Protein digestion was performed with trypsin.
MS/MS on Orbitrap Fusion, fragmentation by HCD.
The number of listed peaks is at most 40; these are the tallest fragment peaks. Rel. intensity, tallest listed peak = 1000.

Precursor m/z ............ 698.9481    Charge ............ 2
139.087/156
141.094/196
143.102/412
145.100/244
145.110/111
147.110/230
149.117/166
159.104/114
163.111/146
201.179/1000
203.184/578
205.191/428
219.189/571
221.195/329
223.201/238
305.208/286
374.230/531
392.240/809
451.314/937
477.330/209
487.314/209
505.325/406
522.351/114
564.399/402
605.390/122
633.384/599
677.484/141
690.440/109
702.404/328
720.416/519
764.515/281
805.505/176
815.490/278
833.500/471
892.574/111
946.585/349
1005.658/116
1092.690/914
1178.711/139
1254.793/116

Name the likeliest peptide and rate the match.
[iTRAQ8plex]-SLQSLLK[iTRAQ8plex]
Probability: 99%
Competing matches: nothing close

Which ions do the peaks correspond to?
m/z 451.314: y1
m/z 564.399: y2
m/z 677.484: y3
m/z 764.515: y4
m/z 892.574: y5
m/z 1005.658: y6
m/z 392.240: b1
m/z 505.325: b2
m/z 633.384: b3
m/z 720.416: b4
m/z 833.500: b5
m/z 946.585: b6
m/z 487.314: b2-H2O
m/z 702.404: b4-H2O
m/z 815.490: b5-H2O
m/z 477.330: a2
m/z 605.390: a3
m/z 805.505: a5
m/z 690.440: parent-NH3++

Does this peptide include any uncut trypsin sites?
No missed cleavages.

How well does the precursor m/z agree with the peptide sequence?
The deviation from the calculated m/z of 698.9528 is -6.7 ppm.